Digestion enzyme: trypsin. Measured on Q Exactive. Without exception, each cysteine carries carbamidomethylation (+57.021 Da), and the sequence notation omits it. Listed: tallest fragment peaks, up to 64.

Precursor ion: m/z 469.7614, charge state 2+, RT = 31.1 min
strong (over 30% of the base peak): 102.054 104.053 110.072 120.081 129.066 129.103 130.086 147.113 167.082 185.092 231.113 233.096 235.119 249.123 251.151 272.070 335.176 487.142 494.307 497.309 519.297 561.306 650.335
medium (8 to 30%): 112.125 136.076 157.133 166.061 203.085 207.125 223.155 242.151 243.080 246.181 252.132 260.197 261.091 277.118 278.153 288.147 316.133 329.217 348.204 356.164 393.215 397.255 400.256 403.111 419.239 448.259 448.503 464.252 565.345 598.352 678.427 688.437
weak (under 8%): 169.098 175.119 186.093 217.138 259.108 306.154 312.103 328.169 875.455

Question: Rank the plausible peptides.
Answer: EMLAPHLK
Match probability: 0.99

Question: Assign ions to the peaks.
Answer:
y1 +K 147.11
y2 +L 260.20
y3 +H 397.26
y4 +P 494.31
y5 +A 565.35
y6 +L 678.43
b2 +EM 261.09
y1-H2O 129.10
y1-NH3 130.09
b2-H2O 243.08
b3-H2O 356.16
a1 102.05
a2 233.10
internal-APH 306.15
internal-PHL 348.20
internal-LAPH 419.24
immonium M 104.05
immonium H 110.07

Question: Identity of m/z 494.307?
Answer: Identity of m/z 494.307: y4 - the last 4 residues (PHLK), charge 1+.

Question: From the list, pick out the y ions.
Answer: y1, y2, y3, y4, y5 and y6.

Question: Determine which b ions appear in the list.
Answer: b2.